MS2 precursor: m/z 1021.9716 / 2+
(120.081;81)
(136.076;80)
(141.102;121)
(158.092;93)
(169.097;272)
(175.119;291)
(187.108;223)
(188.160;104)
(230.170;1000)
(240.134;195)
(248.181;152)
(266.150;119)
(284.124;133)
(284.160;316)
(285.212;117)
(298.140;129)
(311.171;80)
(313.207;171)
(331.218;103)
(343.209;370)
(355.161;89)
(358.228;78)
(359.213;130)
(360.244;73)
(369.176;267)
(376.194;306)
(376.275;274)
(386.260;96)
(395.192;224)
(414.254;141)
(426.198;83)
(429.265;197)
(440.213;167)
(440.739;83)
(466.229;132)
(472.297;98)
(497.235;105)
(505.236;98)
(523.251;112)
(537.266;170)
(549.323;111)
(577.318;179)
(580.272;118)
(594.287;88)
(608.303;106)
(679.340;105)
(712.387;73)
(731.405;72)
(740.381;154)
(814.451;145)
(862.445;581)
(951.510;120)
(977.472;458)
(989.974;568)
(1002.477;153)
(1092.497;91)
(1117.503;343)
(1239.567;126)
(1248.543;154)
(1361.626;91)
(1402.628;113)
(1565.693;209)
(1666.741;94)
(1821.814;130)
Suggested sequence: [TMT6plex]-M[Oxidation]TYYFDDMLIESGGR (99%)
PTMs: a TMT 6/10/11-plex tag on the N-terminus and oxidation on M1; Theoretical neutral mass: 2041.9328 Da; Precursor error: -2.0 ppm; Explained intensity: 48%; Backbone bonds with an ion: 11 of 14; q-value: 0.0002; Taxon: Drosophila melanogaster; Order not shown by the fragments: S12-G14
Identified fragments: 120.081 is imm. F, 136.076 is imm. Y, 158.092 is y1-NH3, 175.119 is y1, 230.170 is whole tag, 376.194 is y4, 414.254 is b2-CH4SO, 505.236 is y5, 577.318 is b3-CH4SO, 731.405 is y7, 740.381 is b4-CH4SO, 862.445 is y8, 977.472 is y9, 989.974 is prec-CH4SO++, 1002.477 is b6-CH4SO, 1092.497 is y10, 1117.503 is b7-CH4SO, 1239.567 is y11, 1248.543 is b8-CH4SO, 1361.626 is b9-CH4SO, 1402.628 is y12, 1565.693 is y13, 1666.741 is y14

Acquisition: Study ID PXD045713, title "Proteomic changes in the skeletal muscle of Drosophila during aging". The sample originates from Drosophila melanogaster. Protease: trypsin. Fragmentation was carried out by HCD, with Orbitrap Fusion as the instrument.